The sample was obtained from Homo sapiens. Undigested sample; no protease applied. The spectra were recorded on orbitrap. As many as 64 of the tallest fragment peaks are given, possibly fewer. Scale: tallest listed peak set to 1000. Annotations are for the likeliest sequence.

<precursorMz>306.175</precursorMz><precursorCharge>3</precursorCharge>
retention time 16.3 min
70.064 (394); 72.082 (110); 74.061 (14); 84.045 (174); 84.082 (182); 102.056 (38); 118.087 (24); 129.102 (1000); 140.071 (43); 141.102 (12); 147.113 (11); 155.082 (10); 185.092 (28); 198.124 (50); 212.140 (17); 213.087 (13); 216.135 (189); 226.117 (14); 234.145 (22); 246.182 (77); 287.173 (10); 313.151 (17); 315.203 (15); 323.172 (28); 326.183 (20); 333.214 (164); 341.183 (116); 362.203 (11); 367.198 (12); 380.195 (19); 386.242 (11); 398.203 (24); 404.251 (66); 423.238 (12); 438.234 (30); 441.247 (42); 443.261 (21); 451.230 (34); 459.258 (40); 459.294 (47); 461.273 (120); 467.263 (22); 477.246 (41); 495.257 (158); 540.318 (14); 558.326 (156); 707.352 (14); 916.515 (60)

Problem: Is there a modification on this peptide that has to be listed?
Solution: None.

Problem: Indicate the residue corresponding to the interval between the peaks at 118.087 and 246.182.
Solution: They sit 128.095 apart, and that matches lysine (K) (residue mass 128.095).

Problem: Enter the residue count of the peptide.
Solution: The peptide has 9 residues.

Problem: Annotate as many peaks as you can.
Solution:
118.087 → y1
246.182 → y2
333.214 → y3
404.251 → y4
461.273 → y5
558.326 → y6
315.203 → y3-H2O
386.242 → y4-H2O
443.261 → y5-H2O
540.318 → y6-H2O
213.087 → b2-H2O
341.183 → b3-H2O
438.234 → b4-H2O
495.257 → b5-H2O
102.056 → a1
916.515 → prec
155.082 → int. PG
198.124 → int. SK-H2O
216.135 → int. SK
226.117 → int. PGA
287.173 → int. ASK
313.151 → int. PGAS
441.247 → int. PGASK
70.064 → P immonium
72.082 → V immonium
74.061 → T immonium
84.045 → E-H2O immonium
84.082 → K-NH3 immonium

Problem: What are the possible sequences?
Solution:
* ETKPGASKV (confidence 99%)

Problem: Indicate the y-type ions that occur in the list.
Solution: y1, y2, y3, y4, y5 and y6.

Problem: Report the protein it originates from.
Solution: Histone H1.1 (H1-1, Q02539), residues 118 to 126.

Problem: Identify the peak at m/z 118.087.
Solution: m/z: 118.087 | Ion: y1 | Description: the last residue (V), charge 1+